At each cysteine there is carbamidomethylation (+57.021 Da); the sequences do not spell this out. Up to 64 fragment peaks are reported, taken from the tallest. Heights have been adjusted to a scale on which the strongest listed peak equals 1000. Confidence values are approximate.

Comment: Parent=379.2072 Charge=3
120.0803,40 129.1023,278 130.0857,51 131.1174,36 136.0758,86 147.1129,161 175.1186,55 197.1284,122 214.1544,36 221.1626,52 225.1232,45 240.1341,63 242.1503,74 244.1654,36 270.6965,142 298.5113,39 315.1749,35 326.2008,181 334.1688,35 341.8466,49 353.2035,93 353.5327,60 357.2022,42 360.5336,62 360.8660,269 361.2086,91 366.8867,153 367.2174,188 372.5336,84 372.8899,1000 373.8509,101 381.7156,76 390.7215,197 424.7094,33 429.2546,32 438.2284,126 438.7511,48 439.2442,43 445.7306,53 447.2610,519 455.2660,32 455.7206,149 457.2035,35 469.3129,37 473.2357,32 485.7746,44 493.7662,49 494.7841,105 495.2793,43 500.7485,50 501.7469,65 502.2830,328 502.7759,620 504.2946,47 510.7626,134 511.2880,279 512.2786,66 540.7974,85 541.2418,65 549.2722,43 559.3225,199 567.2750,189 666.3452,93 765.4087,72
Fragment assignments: y(8)-NH3 2+ (502.7759), y(7) 2+ (447.2610), y(8)-H2O 2+ (502.2830), y(8) 2+ (511.2880), y(1)-H2O (129.1023), y(4) (567.2750), y(1) (147.1129), y(3) (438.2284), y(5) (666.3452), immonium Y (136.0758), y(6) (765.4087), y(1)-NH3 (130.0857), y(7)-NH3 2+ (438.7511), y(4)-H2O (549.2722)
Possible peptides:
1. NQKVVEYQK: 99%
Mods: none; Residues the ladder does not order: Y7-Q8

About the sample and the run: The sample: run type: standard. MS/MS fragmentation: HCD. The peptides are synthetic standards.